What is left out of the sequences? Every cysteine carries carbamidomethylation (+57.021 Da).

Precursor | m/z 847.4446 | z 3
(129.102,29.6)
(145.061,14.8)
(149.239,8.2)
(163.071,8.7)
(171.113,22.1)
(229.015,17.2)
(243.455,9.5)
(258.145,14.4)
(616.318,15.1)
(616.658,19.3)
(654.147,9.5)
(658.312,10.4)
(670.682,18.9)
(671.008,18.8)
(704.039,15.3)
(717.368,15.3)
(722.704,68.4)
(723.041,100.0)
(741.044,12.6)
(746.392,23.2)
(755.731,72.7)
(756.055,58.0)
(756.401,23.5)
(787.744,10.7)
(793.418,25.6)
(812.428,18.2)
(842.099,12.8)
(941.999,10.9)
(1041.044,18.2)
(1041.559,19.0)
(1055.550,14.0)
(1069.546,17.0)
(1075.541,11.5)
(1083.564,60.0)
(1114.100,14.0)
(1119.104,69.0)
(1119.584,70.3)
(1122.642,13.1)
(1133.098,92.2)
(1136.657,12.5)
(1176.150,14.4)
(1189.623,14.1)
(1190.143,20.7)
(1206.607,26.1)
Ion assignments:
- y2-H2O, 145.061
- y2, 163.071
- y3-H2O, 258.145
- b6, 658.312
- y17++, 941.999
- b10, 1055.550
- b19++, 1083.564
- b20++, 1133.098
- b21++, 1189.623
- y22++, 1206.607
Potential peptides:
#1 KGEEVDVARAERQHQLYVGVLGS - 0.90
PTMs: none | Chemical formula: C109H178N34O36 | Theoretical neutral mass: 2539.3143 Da | Error: -0.9 ppm | Explained intensity: 23% | Cleavages seen: 6 of 22 | Organism: Homo sapiens | Measured neutral mass: 2539.312 Da | Residues the ladder does not order: G2-D6, V7-A10, E11-G19, G22-S23

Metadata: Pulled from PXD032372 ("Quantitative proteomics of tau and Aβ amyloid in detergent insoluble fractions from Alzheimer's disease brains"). The sample material stems from Homo sapiens. Sample conditions: material: frontal cortex; clinical group: Alzheimer's disease. The proteins had been digested by Lys-N. The peptide ions were fragmented by HCD; the mass spectrometer was Orbitrap Eclipse.